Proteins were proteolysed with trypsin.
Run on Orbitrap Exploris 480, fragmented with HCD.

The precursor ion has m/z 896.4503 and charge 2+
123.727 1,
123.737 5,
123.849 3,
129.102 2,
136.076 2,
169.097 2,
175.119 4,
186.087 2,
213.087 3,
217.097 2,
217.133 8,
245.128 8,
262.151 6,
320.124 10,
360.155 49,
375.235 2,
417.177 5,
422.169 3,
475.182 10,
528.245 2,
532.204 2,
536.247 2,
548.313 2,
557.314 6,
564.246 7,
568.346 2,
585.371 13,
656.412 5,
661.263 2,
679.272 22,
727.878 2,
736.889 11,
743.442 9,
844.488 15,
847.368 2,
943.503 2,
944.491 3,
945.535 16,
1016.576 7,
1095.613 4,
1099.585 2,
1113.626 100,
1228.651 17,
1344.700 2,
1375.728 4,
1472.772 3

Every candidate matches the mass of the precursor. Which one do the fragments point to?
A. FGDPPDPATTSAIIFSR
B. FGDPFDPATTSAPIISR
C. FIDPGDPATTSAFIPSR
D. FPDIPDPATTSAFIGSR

Choice B (FGDPFDPATTSAPIISR).

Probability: 0.99
Labelled peaks: y1+ at 175.119, y2+ at 262.151, y3+ at 375.235, y5+ at 585.371, y6+ at 656.412, y7+ at 743.442, y8+ at 844.488, y9+ at 945.535, y10+ at 1016.576, y11+ at 1113.626, y11++ at 557.314, y12+ at 1228.651, y13+ at 1375.728, y14+ at 1472.772, y14++ at 736.889, b3+ at 320.124, b4+ at 417.177, b5+ at 564.246, b6+ at 679.272, b8+ at 847.368, y2-NH3+ at 245.128, y5-NH3+ at 568.346, y11-H2O+ at 1095.613, y11-H2O++ at 548.313, y14-H2O++ at 727.878, b6-H2O+ at 661.263, a5+ at 536.247, internal PA at 169.097, internal DP at 213.087, internal DPF at 360.155, internal DPFD at 475.182, internal PFDPA at 528.245